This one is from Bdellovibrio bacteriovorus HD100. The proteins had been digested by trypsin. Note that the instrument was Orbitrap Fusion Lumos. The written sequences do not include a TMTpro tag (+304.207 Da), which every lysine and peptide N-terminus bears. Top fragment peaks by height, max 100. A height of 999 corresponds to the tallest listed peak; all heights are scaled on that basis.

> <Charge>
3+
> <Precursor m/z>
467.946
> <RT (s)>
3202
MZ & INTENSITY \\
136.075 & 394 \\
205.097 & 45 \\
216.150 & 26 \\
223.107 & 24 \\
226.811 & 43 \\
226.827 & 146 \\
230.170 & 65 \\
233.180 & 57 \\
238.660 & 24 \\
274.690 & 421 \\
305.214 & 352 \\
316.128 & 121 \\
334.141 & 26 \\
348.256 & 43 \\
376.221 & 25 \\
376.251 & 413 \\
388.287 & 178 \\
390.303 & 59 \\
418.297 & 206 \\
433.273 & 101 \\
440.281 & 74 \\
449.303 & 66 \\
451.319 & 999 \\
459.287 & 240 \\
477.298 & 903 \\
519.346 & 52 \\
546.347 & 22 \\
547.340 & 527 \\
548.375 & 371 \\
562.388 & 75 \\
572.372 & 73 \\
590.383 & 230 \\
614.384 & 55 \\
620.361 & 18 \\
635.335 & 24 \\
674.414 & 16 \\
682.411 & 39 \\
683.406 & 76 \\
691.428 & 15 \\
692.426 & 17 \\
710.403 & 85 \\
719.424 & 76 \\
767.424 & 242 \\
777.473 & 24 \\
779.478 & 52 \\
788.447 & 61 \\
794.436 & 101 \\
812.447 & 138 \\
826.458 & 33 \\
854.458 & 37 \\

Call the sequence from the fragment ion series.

Precursor m/z = 467.946, charge = 3+, neutral mass = 1400.816 Da.

y ladder (C-terminus first), start = water + proton (19.018):
y1 451.319: +432.301 = K(+304.21)
y2 548.375: +97.056 = P
y4 692.426: +144.051 = tentatively G + S, order unknown
From the final y ion to the whole peptide (MH+): 709.40 = a stretch of undetermined residues

The b ladder begins at 1.007 (a proton) and is read from the N-terminus:
b1 418.297: +417.290 = L/I with the terminal +304.21
b2 547.340: +129.043 = E
b3 710.403: +163.063 = Y
b4 767.424: +57.021 = G
b5 854.458: +87.034 = S
Mass difference, last b ion to MH+ minus H2O: 529.35 = tentatively K(+304.21) + P, order unknown

LEYGSPK is the matched peptide, and its calculated mass is 1400.816 Da. Caveat: nothing in these steps tells L from I.

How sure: 99%
Fragment ions:
451.319 → y1
548.375 → y2
274.690 → y2²⁺
692.426 → y4
418.297 → b1
547.340 → b2
710.403 → b3
767.424 → b4
854.458 → b5
674.414 → y4-H2O
390.303 → a1
519.346 → a2
682.411 → a3
826.458 → a5
136.075 → Y immonium
305.214 → whole tag